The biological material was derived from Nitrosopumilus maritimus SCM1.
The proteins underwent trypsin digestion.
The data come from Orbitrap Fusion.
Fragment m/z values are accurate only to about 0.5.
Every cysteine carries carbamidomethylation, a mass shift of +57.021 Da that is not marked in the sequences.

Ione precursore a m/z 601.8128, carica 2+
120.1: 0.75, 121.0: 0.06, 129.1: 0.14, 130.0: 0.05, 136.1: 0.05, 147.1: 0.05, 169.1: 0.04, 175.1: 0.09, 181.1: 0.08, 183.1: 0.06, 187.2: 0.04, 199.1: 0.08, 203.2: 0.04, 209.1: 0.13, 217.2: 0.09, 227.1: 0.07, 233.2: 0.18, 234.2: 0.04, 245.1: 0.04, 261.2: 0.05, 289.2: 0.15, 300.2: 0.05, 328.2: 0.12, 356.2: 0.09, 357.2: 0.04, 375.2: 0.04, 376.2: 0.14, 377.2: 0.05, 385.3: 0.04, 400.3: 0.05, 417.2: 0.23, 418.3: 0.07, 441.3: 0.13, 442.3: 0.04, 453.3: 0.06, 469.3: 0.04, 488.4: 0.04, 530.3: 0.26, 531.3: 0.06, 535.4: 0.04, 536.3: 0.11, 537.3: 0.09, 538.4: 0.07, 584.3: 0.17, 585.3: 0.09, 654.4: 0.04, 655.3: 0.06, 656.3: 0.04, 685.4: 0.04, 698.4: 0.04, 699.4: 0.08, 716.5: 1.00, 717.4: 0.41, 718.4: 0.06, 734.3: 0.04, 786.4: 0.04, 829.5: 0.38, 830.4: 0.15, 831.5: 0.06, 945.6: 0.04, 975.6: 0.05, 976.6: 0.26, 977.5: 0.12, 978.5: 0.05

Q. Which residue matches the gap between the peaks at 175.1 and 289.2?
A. Observed 114.1, residue mass 114.0, matched to asparagine (N).

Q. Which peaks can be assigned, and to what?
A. 175.1 (y1 +R); 289.2 (y2 +N); 417.2 (y3 +Q); 530.3 (y4 +L); 716.5 (y6 +DA); 829.5 (y7 +L); 976.6 (y8 +F); 227.1 (b2 +EP); 786.4 (b7); 400.3 (y3-17); 698.4 (y6-18); 699.4 (y6-17); 209.1 (b2-18); 356.2 (b3-18); 469.3 (b4-18); 655.3 (b6-18); 199.1 (a2); 584.3 (b5-18 or y5-17); 120.1 (immonium F); 418.3 (y3 iso1); 531.3 (y4 iso1); 717.4 (y6 iso1); 830.4 (y7 iso1); 977.5 (y8 iso1)

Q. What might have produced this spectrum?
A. EPFLDALQNR
How sure: 99%

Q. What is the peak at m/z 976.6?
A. The annotation at m/z 976.6 is y8, which stands for the last 8 residues (FLDALQNR), charge 1+.

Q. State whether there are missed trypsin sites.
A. None.

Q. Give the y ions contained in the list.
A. y1, y2, y3, y4, y6, y7 and y8.

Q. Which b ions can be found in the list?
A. b2 and b7.